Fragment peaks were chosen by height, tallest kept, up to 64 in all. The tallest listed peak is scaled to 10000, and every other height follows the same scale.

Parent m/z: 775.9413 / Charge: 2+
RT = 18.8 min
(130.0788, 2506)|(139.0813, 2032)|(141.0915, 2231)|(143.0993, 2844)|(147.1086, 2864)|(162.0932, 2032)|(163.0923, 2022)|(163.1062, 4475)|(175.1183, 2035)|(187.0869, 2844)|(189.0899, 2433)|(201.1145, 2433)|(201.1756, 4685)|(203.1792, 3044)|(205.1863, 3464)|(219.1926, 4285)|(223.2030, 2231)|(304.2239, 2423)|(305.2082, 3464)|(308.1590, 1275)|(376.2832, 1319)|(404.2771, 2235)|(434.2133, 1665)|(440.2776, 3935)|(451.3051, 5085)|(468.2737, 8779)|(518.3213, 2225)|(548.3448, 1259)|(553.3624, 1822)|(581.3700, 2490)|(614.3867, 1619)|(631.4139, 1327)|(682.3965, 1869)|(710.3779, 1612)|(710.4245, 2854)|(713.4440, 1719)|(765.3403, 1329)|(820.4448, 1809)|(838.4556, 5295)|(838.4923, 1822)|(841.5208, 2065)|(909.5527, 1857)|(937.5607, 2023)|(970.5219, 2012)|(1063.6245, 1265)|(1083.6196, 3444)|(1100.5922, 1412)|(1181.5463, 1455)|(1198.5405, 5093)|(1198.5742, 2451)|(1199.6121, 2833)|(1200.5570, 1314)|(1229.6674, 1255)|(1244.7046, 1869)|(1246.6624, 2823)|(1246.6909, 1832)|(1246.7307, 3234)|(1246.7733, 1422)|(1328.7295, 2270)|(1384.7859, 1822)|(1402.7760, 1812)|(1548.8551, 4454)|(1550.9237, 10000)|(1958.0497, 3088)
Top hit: [iTRAQ8plex]-YIEQVYK[iTRAQ8plex]
Confidence in the match: 0.99
Mods: an iTRAQ 8-plex tag on the N-terminus and an iTRAQ 8-plex tag on K7 | Elemental formula: C59[13C]14H115N15[15N]2O19 | Theoretical neutral mass: 1549.8966 Da | Precursor mass error: -18.4 ppm | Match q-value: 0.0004 | Order taken from the database: none
Assigned peaks:
440.28  a1
468.27  b1
553.36  a2
581.37  b2
614.39  y2
682.40  a3
713.44  y3
820.44  b4-H2O
838.46  b4
841.52  y4
1083.62  y6
1100.59  b6

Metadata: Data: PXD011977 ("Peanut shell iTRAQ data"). The origin of the sample is Arachis hypogaea. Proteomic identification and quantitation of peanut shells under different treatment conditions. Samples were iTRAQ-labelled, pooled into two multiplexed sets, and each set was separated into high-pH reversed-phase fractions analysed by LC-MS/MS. The sample: run type: fraction series; material: shell; extract: high-pH reversed-phase peptide fraction; itraq channels: mixed treatment conditions. enzyme=trypsin. The peptides were measured on TripleTOF 5600.